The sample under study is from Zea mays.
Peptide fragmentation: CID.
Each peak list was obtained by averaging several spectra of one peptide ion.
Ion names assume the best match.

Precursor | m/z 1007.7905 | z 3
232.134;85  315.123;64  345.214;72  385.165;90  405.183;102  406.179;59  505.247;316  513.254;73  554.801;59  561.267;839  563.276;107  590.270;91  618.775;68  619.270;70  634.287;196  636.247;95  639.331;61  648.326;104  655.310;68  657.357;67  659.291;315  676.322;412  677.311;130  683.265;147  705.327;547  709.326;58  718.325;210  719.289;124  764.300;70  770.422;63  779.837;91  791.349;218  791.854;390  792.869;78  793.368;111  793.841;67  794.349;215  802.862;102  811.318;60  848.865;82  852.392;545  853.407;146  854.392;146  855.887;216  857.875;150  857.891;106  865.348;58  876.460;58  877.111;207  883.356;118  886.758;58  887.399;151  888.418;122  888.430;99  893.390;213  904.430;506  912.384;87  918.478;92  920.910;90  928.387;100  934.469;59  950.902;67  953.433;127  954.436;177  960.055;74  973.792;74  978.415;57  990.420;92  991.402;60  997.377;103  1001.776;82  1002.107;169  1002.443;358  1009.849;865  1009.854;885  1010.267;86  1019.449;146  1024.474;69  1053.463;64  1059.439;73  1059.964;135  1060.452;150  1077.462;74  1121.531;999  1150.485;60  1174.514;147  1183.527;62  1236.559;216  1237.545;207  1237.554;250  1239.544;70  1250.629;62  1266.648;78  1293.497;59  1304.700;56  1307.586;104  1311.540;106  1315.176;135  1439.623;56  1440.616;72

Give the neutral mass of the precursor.
It comes to 3020.350 Da, via (m/z − 1.00728) × 3.

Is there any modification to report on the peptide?
Yes, this peptide carries carbamidomethylation on C23.

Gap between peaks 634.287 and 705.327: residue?
For a gap of 71.040, the match is alanine (A), with residue mass 71.037.

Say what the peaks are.
- y2 +GR, 232.134
- y3 +I, 345.214
- y4 +C(+57.02), 505.247
- y5 +E, 634.287
- y6 +A, 705.327
- y7 +F, 852.392
- y8 +T, 953.433
- y9 +A, 1024.474
- y10 +P, 1121.531
- y10(2+), 561.267
- y11 +D, 1236.559
- y11(2+), 618.775
- y12 +A, 1307.586
- y13(2+) +Q, 718.325
- y14(2+) +F, 791.854
- y15(2+) +Q, 855.887
- y18(2+) +DYE, 1059.439
- b6, 676.322
- b7 +D, 791.349
- b8 +I, 904.430
- b9 +D, 1019.449
- b11 +YE, 1311.540
- b12 +Q, 1439.623
- y13-18(2+), 709.326
- b6-17, 659.291
- b8-17, 887.399
- b9-17, 1002.443
- a6, 648.326
- parent-18(3+), 1001.776
- parent-17(3+), 1002.107
- QAD internal, 315.123
- DPAT internal, 385.165
- y11(2+) isotope, 619.270
- y7 isotope, 853.407
- y11 isotope, 1237.545
- y11 isotope, 1237.554
- b12 isotope, 1440.616

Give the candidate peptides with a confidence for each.
YNLDGIDIDYEQFQADPATFAEC(+57.02)IGR
Match probability: 0.99
Competing matches: none in contention